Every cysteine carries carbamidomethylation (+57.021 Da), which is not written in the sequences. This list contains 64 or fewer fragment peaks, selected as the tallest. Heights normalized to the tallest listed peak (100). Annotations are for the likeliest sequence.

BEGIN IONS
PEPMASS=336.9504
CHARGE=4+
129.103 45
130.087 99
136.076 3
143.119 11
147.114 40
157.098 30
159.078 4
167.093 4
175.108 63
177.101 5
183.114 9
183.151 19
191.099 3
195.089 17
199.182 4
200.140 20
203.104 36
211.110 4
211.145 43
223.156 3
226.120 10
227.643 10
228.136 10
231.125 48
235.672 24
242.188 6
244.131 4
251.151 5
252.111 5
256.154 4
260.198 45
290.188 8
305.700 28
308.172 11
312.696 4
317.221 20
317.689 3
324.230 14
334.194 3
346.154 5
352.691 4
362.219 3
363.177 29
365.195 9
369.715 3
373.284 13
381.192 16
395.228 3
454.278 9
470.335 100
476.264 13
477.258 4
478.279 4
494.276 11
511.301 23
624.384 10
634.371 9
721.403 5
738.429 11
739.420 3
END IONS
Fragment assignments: 147.11: y1+; 260.20: y2+; 317.22: y3+; 454.28: y4+; 227.64: y4++; 511.30: y5+; 256.15: y5++; 624.38: y6+; 312.70: y6++; 738.43: y7+; 369.72: y7++; 244.13: b2+; 381.19: b3+; 191.10: b3++; 494.28: b4+; 721.40: b6+; 129.10: y1-H2O+; 130.09: y1-NH3+; 242.19: y2-H2O+; 226.12: b2-H2O+; 363.18: b3-H2O+; 476.26: b4-H2O+; 352.69: b6-NH3++; 252.11: int(GHG); 308.17: int(LGH); 365.20: int(LGHG); 478.28: int(HILN)
Peptide matches:
  DKHILNLGHGIK (99%)
Modified residues: none
Formula: C60H101N19O16
Calculated monoisotopic mass: 1343.7674 Da
Observed mass: 1343.772 Da
Order not fixed by the main ion series: D1-K2

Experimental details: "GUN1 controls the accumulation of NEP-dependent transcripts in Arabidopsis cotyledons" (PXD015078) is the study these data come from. Sample: Arabidopsis thaliana. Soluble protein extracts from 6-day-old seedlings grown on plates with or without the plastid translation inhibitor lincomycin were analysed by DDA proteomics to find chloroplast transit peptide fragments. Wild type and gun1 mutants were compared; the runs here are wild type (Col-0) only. Sample conditions: strain: Col-0; genotype: wild type; material: seedlings (cotyledons); treatment: none (no lincomycin); time: 6 days after sowing; extract: soluble protein fraction. The digestion used trypsin. Note that the instrument was Q Exactive.